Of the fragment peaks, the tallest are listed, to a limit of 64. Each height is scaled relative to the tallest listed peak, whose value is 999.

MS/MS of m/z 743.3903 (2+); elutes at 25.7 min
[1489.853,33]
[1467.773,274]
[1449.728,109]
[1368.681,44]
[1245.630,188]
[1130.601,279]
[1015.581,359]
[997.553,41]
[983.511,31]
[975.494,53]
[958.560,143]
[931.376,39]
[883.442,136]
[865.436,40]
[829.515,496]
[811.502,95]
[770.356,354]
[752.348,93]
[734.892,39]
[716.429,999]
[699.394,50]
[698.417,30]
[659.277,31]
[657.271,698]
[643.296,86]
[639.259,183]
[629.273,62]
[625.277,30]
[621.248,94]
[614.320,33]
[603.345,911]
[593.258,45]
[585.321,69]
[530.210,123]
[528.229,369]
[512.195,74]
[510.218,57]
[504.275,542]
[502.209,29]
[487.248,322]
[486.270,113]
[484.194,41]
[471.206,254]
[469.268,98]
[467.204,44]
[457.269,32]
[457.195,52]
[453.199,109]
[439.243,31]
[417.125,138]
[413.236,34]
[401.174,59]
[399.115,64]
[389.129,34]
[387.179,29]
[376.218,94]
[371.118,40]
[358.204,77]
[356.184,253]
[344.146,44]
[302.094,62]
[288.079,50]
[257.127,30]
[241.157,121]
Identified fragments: 376.218 (y(3) +QTK), 504.275 (y(4) +Q), 603.345 (y(5) +V), 716.429 (y(6) +L), 829.515 (y(7) +L), 958.560 (y(8) +E), 1015.581 (y(9) +G), 1130.601 (y(10) +D), 1245.630 (y(11) +D), 241.157 (b(2) +(+27.99)-VL), 356.184 (b(3) +D), 471.206 (b(4) +D), 528.229 (b(5) +G), 657.271 (b(6) +E), 770.356 (b(7) +L), 883.442 (b(8) +L), 358.204 (y(3)-18), 486.270 (y(4)-18), 487.248 (y(4)-17), 698.417 (y(6)-18), 699.394 (y(6)-17), 811.502 (y(7)-18), 997.553 (y(9)-18), 614.320 (y(11)-18^2), 453.199 (b(4)-18), 510.218 (b(5)-18), 639.259 (b(6)-18), 752.348 (b(7)-18), 865.436 (b(8)-18), 629.273 (a(6)), 344.146 (internal-LDD), 413.236 (internal-GELL), 417.125 (internal-DDGE)
Putative IDs:
  (+27.99)-VLDDGELLVQQTK 90%
Molecular formula: C64H108N16O24
Intensity explained: 81%
Cleavages seen: 9 of 12
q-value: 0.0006
Species: Mus musculus
Stretches of unproven order: V1-L2, Q11-K13

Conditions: In terms of species, the sample is from Mus musculus. Protein digestion was performed with trypsin. Instrument of acquisition: timsTOF Pro.